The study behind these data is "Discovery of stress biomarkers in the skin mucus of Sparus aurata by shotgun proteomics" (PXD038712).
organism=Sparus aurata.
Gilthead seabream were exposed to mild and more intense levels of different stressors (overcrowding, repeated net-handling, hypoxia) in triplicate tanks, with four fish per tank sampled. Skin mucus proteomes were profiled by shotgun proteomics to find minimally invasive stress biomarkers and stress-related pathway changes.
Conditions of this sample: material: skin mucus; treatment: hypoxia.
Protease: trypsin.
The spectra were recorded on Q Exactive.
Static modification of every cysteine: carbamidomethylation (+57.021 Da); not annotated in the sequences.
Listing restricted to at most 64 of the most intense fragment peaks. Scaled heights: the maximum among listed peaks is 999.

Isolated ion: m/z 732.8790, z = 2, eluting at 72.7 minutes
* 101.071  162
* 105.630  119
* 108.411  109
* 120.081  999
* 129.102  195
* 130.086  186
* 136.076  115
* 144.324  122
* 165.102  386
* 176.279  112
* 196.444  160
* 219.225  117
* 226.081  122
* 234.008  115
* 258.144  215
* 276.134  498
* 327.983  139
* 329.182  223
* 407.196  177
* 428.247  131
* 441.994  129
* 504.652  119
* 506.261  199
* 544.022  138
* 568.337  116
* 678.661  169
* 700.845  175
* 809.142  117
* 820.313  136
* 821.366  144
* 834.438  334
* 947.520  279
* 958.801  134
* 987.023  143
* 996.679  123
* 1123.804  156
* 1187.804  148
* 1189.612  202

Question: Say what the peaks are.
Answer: [(407.196, "y3 +MEK"), (506.261, "y4 +V"), (834.438, "y8"), (947.520, "y9 +L"), (276.134, "b2 +FQ"), (1189.612, "b11"), (129.102, "y1-18"), (130.086, "y1-17"), (258.144, "y2-18"), (329.182, "internal-QLS"), (101.071, "immonium Q"), (120.081, "immonium F")]

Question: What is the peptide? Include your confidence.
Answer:
1) FQNQLSGAIVMEK	99%

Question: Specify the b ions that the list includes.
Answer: b2 and b11.

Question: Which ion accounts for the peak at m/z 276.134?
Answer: That's b2 at m/z 276.134, in other words the first 2 residues (FQ), charge 1+.